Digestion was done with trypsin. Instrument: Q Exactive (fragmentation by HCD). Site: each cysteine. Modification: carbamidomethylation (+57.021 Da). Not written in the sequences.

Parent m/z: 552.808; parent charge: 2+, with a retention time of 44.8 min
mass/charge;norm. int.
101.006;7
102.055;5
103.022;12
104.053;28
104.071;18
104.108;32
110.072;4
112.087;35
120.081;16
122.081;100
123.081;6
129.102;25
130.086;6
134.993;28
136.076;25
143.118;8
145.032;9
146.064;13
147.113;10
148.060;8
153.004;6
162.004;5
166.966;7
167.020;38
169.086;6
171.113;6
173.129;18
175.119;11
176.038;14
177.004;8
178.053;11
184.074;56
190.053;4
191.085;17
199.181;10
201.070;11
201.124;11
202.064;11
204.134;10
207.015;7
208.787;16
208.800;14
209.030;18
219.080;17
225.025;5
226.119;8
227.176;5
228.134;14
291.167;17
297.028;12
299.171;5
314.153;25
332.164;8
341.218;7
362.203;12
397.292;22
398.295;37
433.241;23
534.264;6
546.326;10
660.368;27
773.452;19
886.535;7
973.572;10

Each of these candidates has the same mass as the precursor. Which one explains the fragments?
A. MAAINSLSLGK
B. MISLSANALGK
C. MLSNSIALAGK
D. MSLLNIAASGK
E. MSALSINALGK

Candidate D: MSLLNIAASGK. Matched b and y ions per candidate: 3 for A, 6 for B, 5 for C, 12 for D and 5 for E.

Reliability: 99%
Assignments: M immonium (104.053); y(1)-H2O (129.102); y(1)-NH3 (130.086); y(1) (147.113); a(2) (191.085); b(2)-H2O (201.070); y(2) (204.134); b(2) (219.080); y(3) (291.167); internal-NIA (299.171); b(3)-H2O (314.153); b(3) (332.164); internal-LLN (341.218); y(4) (362.203); y(5) (433.241); y(6) (546.326); y(7) (660.368); y(8) (773.452); y(9) (886.535); y(10) (973.572)